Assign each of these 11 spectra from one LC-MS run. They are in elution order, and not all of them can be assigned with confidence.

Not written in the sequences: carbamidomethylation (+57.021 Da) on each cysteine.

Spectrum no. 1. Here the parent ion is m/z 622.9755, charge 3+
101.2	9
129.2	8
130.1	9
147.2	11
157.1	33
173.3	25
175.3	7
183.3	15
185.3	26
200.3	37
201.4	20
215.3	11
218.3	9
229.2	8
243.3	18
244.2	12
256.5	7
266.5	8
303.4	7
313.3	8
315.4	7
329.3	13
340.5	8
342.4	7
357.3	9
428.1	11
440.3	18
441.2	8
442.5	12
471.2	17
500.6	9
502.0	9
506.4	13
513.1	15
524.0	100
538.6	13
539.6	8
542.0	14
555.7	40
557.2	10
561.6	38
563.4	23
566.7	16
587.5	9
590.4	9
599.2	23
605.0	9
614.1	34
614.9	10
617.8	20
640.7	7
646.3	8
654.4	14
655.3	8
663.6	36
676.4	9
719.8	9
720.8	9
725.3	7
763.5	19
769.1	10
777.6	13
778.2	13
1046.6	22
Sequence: ALQDLENAASGDAAVHQR at M+1 - 0.90
Explained peaks:
175.3,y1
303.4,y2
440.3,y3
471.2,y9 2+
506.4,y10 2+
542.0,y11 2+
663.6,y13 2+
719.8,y14 2+
777.6,y15 2+
561.6,y16 3+
185.3,b2
313.3,b3
428.1,b4
157.1,a2 or y1-H2O
599.2,y17 3+ or y12 2+

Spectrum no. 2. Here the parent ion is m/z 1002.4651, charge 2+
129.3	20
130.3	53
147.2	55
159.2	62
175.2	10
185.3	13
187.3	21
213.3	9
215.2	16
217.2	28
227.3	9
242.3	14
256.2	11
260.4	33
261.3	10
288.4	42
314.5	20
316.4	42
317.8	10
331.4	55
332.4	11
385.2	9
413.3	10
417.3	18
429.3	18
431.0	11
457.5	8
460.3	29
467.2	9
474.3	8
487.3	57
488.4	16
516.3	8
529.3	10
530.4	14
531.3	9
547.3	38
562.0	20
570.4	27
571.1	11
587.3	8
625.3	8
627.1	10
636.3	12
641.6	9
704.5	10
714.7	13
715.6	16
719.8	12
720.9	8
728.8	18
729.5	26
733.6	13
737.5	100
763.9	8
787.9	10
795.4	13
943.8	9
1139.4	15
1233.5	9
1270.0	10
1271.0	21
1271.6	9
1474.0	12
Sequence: DNTRPGANSPEMWSEAIK at M+1 - 0.75; else DNTRPGAN(deam)SPEMWSEAIK - 0.05
Deamidation and a 13C precursor both add about 1 Da.
Explained peaks, taking the likeliest candidate:
147.2,y1
260.4,y2
331.4,y3
460.3,y4
547.3,y5
733.6,y6
487.3,b4
641.6,b6
457.5,b9 2+
1139.4,b11
570.4,b11 2+
129.3,y1-H2O
130.3,y1-NH3
242.3,y2-H2O
529.3,y5-H2O
530.4,y5-NH3
213.3,b2-NH3
314.5,y3-NH3 or b3-NH3
159.2,Imm-W
488.4,b4 M+1

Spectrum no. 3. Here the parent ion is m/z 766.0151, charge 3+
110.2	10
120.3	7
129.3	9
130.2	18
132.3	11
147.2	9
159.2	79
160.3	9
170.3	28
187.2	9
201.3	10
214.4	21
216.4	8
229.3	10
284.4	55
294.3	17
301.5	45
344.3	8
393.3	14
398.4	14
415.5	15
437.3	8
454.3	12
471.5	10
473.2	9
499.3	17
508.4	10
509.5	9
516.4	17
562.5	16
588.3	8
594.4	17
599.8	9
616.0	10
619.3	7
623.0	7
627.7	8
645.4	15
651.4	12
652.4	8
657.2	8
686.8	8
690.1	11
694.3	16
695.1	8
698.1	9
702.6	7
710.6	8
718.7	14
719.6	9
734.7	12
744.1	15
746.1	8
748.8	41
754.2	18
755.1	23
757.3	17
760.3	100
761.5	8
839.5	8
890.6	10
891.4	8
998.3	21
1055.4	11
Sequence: WNNTPMDEALHFGHHDVFK at M+1 - 0.45; else WNN(deam)TPMDEALHFGHHDVFK - 0.05
Deamidation and a 13C precursor both add about 1 Da.
Explained peaks, taking the likeliest candidate:
147.2,y1
294.3,y2
393.3,y3
508.4,y4
645.4,y5
839.5,y7
562.5,y9 2+
619.3,y10 2+
890.6,y15 2+
998.3,y17 2+
1055.4,y18 2+
301.5,b2
516.4,b4
757.3,b13 2+
129.3,y1-H2O
130.2,y1-NH3
398.4,b3-NH3
499.3,b4-NH3
748.8,b13-H2O 2+
110.2,Imm-H
120.3,Imm-F
159.2,Imm-W

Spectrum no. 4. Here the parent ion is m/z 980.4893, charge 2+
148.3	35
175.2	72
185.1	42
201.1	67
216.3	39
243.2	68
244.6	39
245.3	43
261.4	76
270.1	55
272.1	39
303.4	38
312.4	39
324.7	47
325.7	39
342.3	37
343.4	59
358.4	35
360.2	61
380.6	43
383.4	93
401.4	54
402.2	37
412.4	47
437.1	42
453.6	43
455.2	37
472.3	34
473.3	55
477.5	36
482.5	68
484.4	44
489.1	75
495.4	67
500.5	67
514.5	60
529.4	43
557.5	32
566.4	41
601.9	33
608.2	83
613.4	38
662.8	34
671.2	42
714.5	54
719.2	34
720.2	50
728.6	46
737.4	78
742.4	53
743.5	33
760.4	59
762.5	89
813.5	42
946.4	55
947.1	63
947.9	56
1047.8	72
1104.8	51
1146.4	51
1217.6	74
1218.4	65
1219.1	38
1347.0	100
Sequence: VNQSALEAVTPSPSFQQR at M+1 - 0.45; else VN(deam)QSALEAVTPSPSFQQR - 0.10
Explained peaks, taking the likeliest candidate:
175.2,y1
303.4,y2
762.5,y6
1047.8,y9
1217.6,y11
1347.0,y12
342.3,b3
500.5,b5
613.4,b6
742.4,b7
813.5,b8
743.5,b7 M+1
1218.4,y11 M+1

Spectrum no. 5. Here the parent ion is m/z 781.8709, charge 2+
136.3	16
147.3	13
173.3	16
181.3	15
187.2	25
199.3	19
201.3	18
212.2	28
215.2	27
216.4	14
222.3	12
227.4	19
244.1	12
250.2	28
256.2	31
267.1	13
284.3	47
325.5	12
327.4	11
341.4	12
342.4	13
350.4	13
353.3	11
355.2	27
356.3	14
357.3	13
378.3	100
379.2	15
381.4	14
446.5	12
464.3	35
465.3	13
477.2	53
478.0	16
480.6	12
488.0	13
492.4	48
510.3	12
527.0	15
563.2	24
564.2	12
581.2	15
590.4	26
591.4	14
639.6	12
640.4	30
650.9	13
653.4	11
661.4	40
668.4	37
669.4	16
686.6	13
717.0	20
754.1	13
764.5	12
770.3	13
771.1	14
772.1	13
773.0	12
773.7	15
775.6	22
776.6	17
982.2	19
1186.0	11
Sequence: EPPWAPNPYEFSK at M+1 - 0.98
Explained peaks:
147.3,y1
381.4,y3
770.3,y6
527.0,y9 2+
668.4,y11 2+
717.0,y12 2+
581.2,b5
492.4,b4-H2O
563.2,b5-H2O
199.3,a2
510.3,y4 or b4
136.3,Imm-Y
564.2,b5-H2O M+1

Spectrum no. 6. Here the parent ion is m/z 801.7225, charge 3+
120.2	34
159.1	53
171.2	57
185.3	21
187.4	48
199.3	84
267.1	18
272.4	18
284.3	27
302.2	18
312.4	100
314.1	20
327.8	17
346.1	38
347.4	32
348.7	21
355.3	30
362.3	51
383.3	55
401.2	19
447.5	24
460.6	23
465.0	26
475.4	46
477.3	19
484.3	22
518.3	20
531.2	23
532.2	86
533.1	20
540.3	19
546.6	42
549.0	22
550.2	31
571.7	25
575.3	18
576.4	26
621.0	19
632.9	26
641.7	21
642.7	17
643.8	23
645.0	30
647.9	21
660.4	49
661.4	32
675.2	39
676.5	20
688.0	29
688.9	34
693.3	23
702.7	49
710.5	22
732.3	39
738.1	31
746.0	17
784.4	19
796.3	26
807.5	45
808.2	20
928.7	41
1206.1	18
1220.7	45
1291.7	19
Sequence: SVDETTQAM(ox)AFDGIIFQGQSLK at M+1 - 0.85
Explained peaks:
347.4,y3
475.4,y4
660.4,y6
807.5,y7
187.4,b2
302.2,b3
284.3,b3-H2O
647.9,b12-H2O 2+
676.5,b13-H2O 2+
159.1,a2
532.2,y5 or b5
120.2,Imm-F

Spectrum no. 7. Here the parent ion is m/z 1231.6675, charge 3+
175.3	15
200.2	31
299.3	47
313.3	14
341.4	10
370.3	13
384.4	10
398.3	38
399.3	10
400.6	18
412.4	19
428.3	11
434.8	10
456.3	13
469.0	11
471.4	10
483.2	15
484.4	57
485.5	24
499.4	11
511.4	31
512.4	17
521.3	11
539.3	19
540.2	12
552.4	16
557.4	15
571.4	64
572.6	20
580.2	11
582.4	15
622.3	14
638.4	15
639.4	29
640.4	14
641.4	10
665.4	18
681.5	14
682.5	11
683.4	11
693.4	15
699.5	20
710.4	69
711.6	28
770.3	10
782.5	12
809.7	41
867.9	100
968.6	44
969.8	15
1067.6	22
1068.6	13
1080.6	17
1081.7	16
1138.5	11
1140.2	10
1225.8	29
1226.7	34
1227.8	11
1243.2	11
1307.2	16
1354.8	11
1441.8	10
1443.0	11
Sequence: AQVVLQAVTAVQTAN(deam)TPLSGTTVSESAVTPAQSPVLR - 0.45; else AQVVLQAVTAVQTANTPLSGTTVSESAVTPAQSPVLR at M+1 - 0.30; else AQVVLQAVTAVQ(deam)TANTPLSGTTVSESAVTPAQSPVLR - 0.15
Explained peaks, taking the likeliest candidate:
175.3,y1
484.4,y4
571.4,y5
699.5,y6
968.6,y9
1067.6,y10
1225.8,y12
1354.8,y13
1441.8,y14
1243.2,y25 2+
1307.2,y26 2+
1443.0,y29 2+
200.2,b2
299.3,b3
398.3,b4
511.4,b5
639.4,b6
710.4,b7
809.7,b8
1080.6,b11
681.5,y6-H2O
693.4,b7-NH3
370.3,y3-NH3 or a4
399.3,b4 M+1
485.5,y4 M+1
572.6,y5 M+1
640.4,b6 M+1
711.6,b7 M+1
969.8,y9 M+1
1068.6,y10 M+1

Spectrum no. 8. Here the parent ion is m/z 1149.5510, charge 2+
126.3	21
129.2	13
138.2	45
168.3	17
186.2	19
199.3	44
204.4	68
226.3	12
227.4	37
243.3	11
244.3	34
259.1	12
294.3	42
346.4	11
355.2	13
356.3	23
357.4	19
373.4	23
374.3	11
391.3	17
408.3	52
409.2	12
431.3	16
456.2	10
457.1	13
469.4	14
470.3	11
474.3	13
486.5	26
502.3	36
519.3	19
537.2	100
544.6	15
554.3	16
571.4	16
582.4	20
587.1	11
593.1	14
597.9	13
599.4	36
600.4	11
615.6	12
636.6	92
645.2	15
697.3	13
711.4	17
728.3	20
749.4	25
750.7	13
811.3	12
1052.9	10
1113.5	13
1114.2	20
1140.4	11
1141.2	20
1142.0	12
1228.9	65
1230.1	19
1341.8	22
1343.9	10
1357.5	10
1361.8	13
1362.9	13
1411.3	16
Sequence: LLENEETQIN(deam)GFCIVENFK - 0.98
Explained peaks:
294.3,y2
408.3,y3
537.2,y4
636.6,y5
749.4,y6
1113.5,y9
1228.9,y10
1341.8,y11
227.4,b2
356.3,b3
599.4,b5
728.3,b6
129.2,y1-H2O
391.3,y3-NH3
519.3,y4-H2O
582.4,b5-NH3
711.4,b6-NH3
199.3,a2
571.4,a5
409.2,y3 M+1
600.4,b5 M+1

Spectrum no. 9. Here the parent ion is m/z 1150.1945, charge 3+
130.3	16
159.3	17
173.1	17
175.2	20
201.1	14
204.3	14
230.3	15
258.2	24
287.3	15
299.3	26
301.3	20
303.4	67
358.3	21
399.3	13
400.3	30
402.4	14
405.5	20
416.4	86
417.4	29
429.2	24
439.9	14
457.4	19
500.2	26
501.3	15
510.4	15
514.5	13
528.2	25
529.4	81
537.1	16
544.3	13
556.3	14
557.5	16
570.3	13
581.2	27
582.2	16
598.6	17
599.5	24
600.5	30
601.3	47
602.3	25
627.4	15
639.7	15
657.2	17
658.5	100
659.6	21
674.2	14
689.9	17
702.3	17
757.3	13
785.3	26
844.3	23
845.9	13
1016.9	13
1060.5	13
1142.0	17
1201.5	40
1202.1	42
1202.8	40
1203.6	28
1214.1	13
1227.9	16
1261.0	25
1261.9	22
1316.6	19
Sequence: VAQTQAGEAAGGWTGQESLSDSDPEMWELLQR at M+1 - 0.85
Explained peaks:
175.2,y1
303.4,y2
416.4,y3
529.4,y4
658.5,y5
844.3,y6
1201.5,y9
601.3,y9 2+
1316.6,y10
1060.5,y18 2+
1261.0,y22 2+
299.3,b3
400.3,b4
528.2,b5
599.5,b6
785.3,b8
399.3,y3-NH3
510.4,b5-H2O
757.3,b16 2+ or a8
159.3,Imm-W
417.4,y3 M+1
659.6,y5 M+1

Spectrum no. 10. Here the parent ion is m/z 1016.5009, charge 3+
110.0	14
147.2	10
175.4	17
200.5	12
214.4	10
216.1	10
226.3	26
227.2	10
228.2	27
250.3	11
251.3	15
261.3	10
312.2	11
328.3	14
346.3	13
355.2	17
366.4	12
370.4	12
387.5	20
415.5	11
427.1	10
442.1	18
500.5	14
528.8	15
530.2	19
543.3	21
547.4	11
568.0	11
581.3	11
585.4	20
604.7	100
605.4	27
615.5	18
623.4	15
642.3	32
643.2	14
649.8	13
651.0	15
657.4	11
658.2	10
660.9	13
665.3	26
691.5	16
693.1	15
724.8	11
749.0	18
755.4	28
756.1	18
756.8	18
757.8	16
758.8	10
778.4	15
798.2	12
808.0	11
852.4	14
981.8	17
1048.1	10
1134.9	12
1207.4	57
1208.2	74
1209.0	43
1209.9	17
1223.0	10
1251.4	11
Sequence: HLDYLIQATNETN(deam)VNIPQMADTLFER - 0.40; else HLDYLIQATNETNVN(deam)IPQMADTLFER - 0.20; else HLDYLIQATNETNVNIPQMADTLFER at M+1 - 0.15; else HLDYLIQATNETNVNIPQ(deam)MADTLFER - 0.05
Explained peaks, taking the likeliest candidate:
226.3,y3 2+
665.3,y5
1207.4,y10
604.7,y10 2+
660.9,y11 2+
642.3,b5
755.4,b6
585.4,b10 2+
649.8,b11 2+
1134.9,b20 2+
749.0,b13-H2O 2+
110.0,Imm-H
643.2,b5 M+1

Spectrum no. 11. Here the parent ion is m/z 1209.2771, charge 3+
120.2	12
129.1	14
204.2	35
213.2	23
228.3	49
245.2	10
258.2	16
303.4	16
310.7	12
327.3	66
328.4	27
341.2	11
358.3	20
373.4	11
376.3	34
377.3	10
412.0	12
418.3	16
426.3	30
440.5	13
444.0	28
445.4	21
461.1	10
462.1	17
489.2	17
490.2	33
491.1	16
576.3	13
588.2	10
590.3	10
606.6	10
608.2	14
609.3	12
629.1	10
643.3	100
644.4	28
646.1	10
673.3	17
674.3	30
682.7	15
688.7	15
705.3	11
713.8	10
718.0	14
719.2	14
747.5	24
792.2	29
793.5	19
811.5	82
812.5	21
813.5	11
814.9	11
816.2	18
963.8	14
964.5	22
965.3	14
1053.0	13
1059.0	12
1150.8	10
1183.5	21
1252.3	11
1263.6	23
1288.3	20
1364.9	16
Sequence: KLGDN(deam)TYPFLLTFPDYLPCSVMLQPAPQDVGK - 0.35; else KLGDNTYPFLLTFPDYLPCSVMLQPAPQDVGK at M+1 - 0.20
Explained peaks, taking the likeliest candidate:
204.2,y2
303.4,y3
418.3,y4
643.3,y6
811.5,y8
1183.5,y11
1150.8,b10
1263.6,b11
129.1,y1-H2O
793.5,b7 or y8-H2O
120.2,Imm-F
644.4,y6 M+1
812.5,y8 M+1

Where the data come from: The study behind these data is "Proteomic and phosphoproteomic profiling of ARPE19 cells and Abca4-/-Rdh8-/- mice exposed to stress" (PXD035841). Species in the dataset: Homo sapiens and Mus musculus. Experimental condition: genotype: Abca4-/-Rdh8-/- double knockout; material: retina. Protein digestion was performed with trypsin. The fragmentation method was HCD, and the measurements were made on Orbitrap Fusion Lumos. Fragment m/z values are accurate only to about 0.5.